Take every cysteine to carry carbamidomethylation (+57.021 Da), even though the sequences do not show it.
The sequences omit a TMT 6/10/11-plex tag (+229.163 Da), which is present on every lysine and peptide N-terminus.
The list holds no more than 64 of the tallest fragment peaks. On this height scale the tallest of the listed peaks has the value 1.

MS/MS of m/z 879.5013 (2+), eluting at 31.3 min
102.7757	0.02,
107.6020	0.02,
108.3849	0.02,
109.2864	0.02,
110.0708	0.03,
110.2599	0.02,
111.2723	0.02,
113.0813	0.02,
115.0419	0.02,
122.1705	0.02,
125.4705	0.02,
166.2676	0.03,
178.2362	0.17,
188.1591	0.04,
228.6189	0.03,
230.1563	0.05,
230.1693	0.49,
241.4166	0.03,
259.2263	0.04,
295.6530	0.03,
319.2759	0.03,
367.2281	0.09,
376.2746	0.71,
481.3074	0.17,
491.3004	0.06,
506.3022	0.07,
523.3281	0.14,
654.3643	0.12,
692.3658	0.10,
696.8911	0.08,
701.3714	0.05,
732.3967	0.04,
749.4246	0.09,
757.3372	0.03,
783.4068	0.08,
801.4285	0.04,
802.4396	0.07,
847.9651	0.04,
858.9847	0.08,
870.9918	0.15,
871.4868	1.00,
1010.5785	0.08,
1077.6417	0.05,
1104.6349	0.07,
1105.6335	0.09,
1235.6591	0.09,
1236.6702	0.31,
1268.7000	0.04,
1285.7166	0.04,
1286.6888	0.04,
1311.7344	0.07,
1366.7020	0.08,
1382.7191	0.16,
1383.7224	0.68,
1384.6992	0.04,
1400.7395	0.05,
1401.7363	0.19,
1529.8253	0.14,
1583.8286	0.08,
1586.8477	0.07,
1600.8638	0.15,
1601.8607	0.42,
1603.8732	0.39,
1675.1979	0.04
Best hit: HRPELIEYDK 0.99
PTMs: only the fixed ones | Elemental formula: C74[13C]8H130N18[15N]2O22 | Calculated mass: 1756.9878 Da | Error: +0.2 ppm | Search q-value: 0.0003 | Protein match: Actinin alpha 4 (ACTN4, A0ABI8AA22) | Position in protein: 318-327 | Order not shown by the fragments: P3-E4
Fragment matches: {"imm H": 110.07, "whole tag": 230.17, "b1": 367.23, "y1": 376.27, "y2": 491.30, "b2-17": 506.30, "b2": 523.33, "y3": 654.36, "b4-17": 732.40, "b4": 749.42, "y4": 783.41, "p-17(2+)": 870.99, "b7": 1104.63, "b7 isotope": 1105.63, "y8": 1235.66, "b9": 1382.72}

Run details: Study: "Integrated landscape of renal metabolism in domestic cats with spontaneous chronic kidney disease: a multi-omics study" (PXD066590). In terms of species, the sample is from Felis catus. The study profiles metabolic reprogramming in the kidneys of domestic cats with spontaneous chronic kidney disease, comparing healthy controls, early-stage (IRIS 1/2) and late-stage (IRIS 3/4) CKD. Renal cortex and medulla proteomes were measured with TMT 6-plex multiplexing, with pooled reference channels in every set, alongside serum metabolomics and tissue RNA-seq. Sample conditions: material: kidney cortex. The peptides result from digestion with trypsin. Measurements were performed with Orbitrap Fusion Lumos as the instrument.